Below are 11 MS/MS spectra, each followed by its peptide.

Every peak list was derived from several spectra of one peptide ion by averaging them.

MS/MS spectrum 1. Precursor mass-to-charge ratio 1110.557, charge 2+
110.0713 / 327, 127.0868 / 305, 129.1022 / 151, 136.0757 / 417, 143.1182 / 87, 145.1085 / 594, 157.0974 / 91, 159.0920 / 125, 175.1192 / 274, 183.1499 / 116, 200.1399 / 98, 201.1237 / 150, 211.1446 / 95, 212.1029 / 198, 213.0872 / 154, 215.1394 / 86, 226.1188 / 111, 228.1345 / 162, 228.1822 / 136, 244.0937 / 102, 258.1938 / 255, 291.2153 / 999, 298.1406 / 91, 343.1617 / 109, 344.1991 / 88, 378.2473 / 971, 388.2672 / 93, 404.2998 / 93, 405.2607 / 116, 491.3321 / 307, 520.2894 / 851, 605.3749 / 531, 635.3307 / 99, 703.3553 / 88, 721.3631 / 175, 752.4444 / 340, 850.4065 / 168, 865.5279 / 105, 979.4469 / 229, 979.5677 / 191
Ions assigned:
intact tag: 145.1085
int(NL-CO): 200.1399
int(IS): 201.1237
int(NL): 228.1345
b1: 258.1938
y1: 291.2153
int(DNL): 343.1617
y2: 378.2473
b2: 405.2607
y3: 491.3321
b3: 520.2894
y4: 605.3749
b5-H2O: 703.3553
b5: 721.3631
y5: 752.4444
b6: 850.4065
y6: 865.5279
b7: 979.4469
y7: 979.5677
Putative IDs: {"(+144.10)-IFDNSEEFDNLFNISK(+144.10)": "99%"}

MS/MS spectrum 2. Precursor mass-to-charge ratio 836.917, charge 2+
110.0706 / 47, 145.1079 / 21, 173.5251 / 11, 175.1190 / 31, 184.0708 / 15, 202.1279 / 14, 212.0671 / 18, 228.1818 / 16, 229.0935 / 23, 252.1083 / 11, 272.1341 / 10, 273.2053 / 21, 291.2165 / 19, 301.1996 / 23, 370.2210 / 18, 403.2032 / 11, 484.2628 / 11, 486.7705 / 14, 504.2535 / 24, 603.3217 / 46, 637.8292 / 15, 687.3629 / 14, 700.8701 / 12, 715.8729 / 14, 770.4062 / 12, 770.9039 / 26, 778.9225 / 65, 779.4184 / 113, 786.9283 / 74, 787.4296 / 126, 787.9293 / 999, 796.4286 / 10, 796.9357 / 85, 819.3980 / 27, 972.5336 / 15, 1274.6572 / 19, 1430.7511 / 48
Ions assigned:
intact tag: 145.1079
y1: 175.1190
int(NN): 229.0935
y2-NH3: 272.1341
a2: 273.2053
b2: 301.1996
b3-H3PO4: 370.2210
y3: 403.2032
b4-H3PO4: 484.2628
b7-H3PO4++: 486.7705
y4: 504.2535
y5: 603.3217
y10-H3PO4++: 637.8292
y11-H3PO4++: 687.3629
b11-H3PO4++: 700.8701
precursor-H3PO4++: 787.9293
y7: 819.3980
b7-H3PO4: 972.5336
y10-H3PO4: 1274.6572
Putative IDs: {"(+144.10)-GVS(+79.97)NK(+144.10)SEVTNNR": "99%"}

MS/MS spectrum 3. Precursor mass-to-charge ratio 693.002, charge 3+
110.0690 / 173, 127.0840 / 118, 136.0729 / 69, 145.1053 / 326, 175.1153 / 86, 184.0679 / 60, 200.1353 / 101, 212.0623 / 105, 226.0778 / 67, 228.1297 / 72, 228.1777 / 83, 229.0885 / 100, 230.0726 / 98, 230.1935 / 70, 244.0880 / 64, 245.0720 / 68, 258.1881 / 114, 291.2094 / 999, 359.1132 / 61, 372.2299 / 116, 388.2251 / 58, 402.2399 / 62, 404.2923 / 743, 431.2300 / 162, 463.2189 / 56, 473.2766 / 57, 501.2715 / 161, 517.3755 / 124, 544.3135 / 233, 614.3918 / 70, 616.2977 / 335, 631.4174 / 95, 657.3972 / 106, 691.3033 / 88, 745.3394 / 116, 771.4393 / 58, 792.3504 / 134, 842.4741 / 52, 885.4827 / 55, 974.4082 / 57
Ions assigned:
intact tag: 145.1053
int(NI-CO): 200.1353
int(NE-H2O): 226.0778
int(NI): 228.1297
int(NN): 229.0885
int(ND): 230.0726
a1: 230.1935
int(NE): 244.0880
int(ED): 245.0720
b1: 258.1881
y1: 291.2094
int(NED): 359.1132
b2: 372.2299
y2: 404.2923
a3: 473.2766
b3: 501.2715
y3: 517.3755
y4-NH3: 614.3918
b4: 616.2977
y4: 631.4174
b5: 745.3394
b7: 974.4082
Putative IDs: {"(+144.10)-INEDENDNNDENILK(+144.10)": "99%"}

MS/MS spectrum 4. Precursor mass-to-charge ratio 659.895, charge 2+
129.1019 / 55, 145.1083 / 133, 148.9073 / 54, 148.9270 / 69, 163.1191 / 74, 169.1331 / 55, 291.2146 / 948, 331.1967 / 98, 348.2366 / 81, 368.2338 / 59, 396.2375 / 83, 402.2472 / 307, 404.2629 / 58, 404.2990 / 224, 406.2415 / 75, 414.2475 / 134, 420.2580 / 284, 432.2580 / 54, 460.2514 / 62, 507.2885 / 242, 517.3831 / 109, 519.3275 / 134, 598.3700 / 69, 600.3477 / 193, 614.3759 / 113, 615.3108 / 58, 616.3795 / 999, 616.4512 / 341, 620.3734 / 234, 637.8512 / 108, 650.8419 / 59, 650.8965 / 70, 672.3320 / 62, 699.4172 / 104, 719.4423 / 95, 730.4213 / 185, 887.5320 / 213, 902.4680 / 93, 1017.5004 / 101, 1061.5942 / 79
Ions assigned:
intact tag: 145.1083
y1: 291.2146
a3: 404.2629
y2: 406.2415
b3-H2O: 414.2475
b3: 432.2580
y3: 507.2885
b5: 600.3477
y4: 620.3734
b6: 699.4172
y5: 719.4423
y7: 887.5320
y9: 1061.5942
Putative IDs: {"(+144.10)-LSSPAVITDK(+144.10)": "99%"}

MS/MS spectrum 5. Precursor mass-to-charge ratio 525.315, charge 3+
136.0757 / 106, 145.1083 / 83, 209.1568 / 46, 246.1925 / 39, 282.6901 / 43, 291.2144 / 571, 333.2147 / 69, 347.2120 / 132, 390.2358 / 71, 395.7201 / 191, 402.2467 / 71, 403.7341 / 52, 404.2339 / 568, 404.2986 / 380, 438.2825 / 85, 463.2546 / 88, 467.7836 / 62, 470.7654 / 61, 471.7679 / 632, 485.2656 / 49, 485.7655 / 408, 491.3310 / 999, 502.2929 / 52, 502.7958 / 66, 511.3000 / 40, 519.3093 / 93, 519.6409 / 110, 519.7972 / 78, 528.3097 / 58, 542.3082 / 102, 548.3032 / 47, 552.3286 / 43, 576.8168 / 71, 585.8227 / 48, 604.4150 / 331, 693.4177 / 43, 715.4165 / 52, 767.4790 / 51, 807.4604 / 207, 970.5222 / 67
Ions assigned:
immonium Y: 136.0757
intact tag: 145.1083
b1++: 209.1568
b2++: 282.6901
y1: 291.2144
b3++: 347.2120
b4-NH3++: 395.7201
b4++: 404.2339
y2: 404.2986
b5++: 485.7655
y3: 491.3310
precursor-H2O+++: 519.3093
precursor-NH3+++: 519.6409
b6++: 542.3082
b7-H2O++: 576.8168
b7++: 585.8227
y4: 604.4150
b3: 693.4177
y5: 767.4790
b4: 807.4604
b5: 970.5222
Putative IDs: {"(+144.10)-K(+144.10)FENYLSLK(+144.10)": "99%"}

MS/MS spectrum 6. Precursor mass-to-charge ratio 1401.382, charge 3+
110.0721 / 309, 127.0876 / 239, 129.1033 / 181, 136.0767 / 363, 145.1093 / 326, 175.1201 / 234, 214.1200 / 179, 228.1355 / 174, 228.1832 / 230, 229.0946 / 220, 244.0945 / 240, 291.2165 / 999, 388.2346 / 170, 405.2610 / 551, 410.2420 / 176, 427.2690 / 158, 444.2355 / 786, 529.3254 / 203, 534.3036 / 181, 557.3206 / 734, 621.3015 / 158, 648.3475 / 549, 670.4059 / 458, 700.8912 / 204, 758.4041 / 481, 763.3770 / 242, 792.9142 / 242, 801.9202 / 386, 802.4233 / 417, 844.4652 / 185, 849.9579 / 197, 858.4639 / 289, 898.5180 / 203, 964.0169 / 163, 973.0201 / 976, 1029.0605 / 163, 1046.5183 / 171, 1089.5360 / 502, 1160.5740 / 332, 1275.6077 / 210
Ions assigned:
intact tag: 145.1093
int(VN): 214.1200
int(NE): 244.0945
y1: 291.2165
y2-NH3: 388.2346
y2: 405.2610
b3: 444.2355
a4: 529.3254
y3: 534.3036
b4: 557.3206
y4: 648.3475
b5: 670.4059
b10++: 700.8912
b11++: 758.4041
y5: 763.3770
b12-H2O++: 792.9142
b12++: 801.9202
b12++ 13C: 802.4233
b13++: 858.4639
b7: 898.5180
b16++: 1029.0605
y8: 1089.5360
y9: 1160.5740
y10: 1275.6077
Putative IDs: {"(+144.10)-GNQIIIDK(+144.10)DDDSIIDLLTVNENSIDAPTQDNENK(+144.10)": "99%"}

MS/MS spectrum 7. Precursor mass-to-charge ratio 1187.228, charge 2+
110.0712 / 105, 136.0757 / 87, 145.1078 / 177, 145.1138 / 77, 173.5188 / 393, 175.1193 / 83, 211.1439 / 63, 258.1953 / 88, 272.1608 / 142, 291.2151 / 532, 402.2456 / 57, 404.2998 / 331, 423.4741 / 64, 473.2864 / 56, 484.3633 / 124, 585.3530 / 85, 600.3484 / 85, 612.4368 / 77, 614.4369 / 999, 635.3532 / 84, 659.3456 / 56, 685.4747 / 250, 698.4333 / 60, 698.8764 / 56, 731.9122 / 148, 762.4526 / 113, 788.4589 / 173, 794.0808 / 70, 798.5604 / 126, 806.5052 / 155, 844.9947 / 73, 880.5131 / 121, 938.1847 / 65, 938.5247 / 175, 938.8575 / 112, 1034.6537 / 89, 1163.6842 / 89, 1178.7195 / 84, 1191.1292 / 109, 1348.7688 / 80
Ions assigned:
immonium Y: 136.0757
intact tag: 145.1078
int(PL): 211.1439
b1: 258.1953
y1: 291.2151
int(K(+144.10)E): 402.2456
y2: 404.2998
b3: 484.3633
y4: 614.4369
y5: 685.4747
b10++: 731.9122
b5: 762.4526
b11++: 788.4589
y6: 798.5604
y12++: 806.5052
b12++: 844.9947
b13++: 880.5131
b6: 1034.6537
b7: 1163.6842
precursor-NH3++: 1178.7195
b9: 1348.7688
Putative IDs: {"(+144.10)-ILIYDK(+144.10)EGQNILAPLLK(+144.10)": "99%"}

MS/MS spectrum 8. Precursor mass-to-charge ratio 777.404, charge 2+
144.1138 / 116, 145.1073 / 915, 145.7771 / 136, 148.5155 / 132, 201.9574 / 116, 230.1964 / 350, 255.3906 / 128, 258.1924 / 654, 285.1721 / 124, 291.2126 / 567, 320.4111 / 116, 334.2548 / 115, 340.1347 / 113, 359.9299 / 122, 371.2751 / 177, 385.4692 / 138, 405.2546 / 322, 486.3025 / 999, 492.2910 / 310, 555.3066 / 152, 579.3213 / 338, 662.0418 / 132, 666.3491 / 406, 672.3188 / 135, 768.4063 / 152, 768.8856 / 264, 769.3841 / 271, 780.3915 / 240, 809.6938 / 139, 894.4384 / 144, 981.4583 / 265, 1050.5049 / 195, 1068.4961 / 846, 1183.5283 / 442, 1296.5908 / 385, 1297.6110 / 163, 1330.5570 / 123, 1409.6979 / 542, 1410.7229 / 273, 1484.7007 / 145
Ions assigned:
intact tag: 145.1073
a1: 230.1964
b1: 258.1924
y1: 291.2126
b2: 371.2751
y2: 405.2546
b3: 486.3025
y3: 492.2910
y4: 579.3213
y5: 666.3491
precursor-H2O++: 768.4063
precursor-NH3++: 768.8856
precursor-NH3++ 13C: 769.3841
y6: 780.3915
y7: 894.4384
y8: 981.4583
y9-H2O: 1050.5049
y9: 1068.4961
y10: 1183.5283
y11: 1296.5908
y11 13C: 1297.6110
Putative IDs: {"(+144.10)-LLDSSNNSSSNK(+144.10)": "99%"}

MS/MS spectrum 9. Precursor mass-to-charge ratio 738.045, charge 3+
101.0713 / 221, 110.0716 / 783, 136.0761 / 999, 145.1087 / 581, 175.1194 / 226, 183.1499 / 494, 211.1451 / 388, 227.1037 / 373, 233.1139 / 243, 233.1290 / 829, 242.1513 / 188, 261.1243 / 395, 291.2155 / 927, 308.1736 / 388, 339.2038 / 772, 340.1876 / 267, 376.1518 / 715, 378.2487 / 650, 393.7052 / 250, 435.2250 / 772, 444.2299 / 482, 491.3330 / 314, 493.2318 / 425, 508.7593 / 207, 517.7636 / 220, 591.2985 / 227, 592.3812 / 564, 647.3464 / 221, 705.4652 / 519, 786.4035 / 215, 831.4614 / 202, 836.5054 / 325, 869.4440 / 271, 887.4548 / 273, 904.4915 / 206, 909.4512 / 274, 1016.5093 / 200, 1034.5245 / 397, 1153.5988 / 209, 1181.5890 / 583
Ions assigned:
immonium Q: 101.0713
immonium H: 110.0716
immonium Y: 136.0761
intact tag: 145.1087
y2: 233.1139
int(PLQ): 339.2038
int(PYD): 376.1518
b5++: 393.7052
b6-H2O++: 435.2250
b6++: 444.2299
y4: 493.2318
b7-H2O++: 508.7593
b7++: 517.7636
b8++: 591.2985
b5: 786.4035
b6-H2O: 869.4440
b6: 887.4548
b7-H2O: 1016.5093
b7: 1034.5245
a8: 1153.5988
b8: 1181.5890
Putative IDs: {"(+144.10)-IHYNNTFFPLQLSPYDV": "90%"}

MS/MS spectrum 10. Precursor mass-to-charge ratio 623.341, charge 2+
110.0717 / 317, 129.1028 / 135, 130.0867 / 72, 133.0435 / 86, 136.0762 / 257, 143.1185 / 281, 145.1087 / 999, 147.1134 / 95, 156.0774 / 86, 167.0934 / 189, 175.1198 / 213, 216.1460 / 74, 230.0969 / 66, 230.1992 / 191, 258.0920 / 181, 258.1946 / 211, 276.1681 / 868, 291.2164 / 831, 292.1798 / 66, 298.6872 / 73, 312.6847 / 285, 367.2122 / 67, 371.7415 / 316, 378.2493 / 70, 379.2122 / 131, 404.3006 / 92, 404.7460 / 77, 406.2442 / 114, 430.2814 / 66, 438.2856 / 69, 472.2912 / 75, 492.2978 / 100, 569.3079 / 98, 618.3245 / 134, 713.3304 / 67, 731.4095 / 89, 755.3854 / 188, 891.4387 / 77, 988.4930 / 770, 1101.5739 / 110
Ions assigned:
immonium C(cam): 133.0435
intact tag: 145.1087
y1: 175.1198
a1: 230.1992
b1: 258.1946
y2: 276.1681
y6: 618.3245
y7: 731.4095
y8: 891.4387
y9: 988.4930
Putative IDs: {"(+144.10)-IPC(+57.02)IGGIDTR": "99%"}

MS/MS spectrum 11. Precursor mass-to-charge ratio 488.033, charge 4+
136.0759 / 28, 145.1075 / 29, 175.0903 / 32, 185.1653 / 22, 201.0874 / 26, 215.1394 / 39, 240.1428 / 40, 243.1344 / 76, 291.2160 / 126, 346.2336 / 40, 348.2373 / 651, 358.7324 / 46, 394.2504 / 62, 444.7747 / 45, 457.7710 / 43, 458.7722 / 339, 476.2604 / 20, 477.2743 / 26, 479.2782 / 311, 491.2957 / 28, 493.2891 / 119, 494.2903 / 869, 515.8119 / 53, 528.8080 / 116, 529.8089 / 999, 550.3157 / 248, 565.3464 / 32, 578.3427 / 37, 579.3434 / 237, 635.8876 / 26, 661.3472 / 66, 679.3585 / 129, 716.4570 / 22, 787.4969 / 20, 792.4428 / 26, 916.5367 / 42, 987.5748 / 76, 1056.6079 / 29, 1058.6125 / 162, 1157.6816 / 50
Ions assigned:
intact tag: 145.1075
int(EA): 201.0874
int(IE-CO): 215.1394
y3++: 240.1428
int(IE): 243.1344
y1: 291.2160
y2: 348.2373
b4++: 358.7324
b5++: 394.2504
b6++: 458.7722
y3: 479.2782
b7++: 494.2903
b8++: 529.8089
y4: 550.3157
b9++: 579.3434
b10++: 635.8876
y5-H2O: 661.3472
y5: 679.3585
b4: 716.4570
b5: 787.4969
y6: 792.4428
b6: 916.5367
b7: 987.5748
b8: 1058.6125
b9: 1157.6816
Putative IDs: {"(+144.10)-K(+144.10)IGEAEAAVIEAMGK(+144.10)": "99%"}

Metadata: The sample derives from Plasmodium falciparum. Ion dissociation was performed by HCD.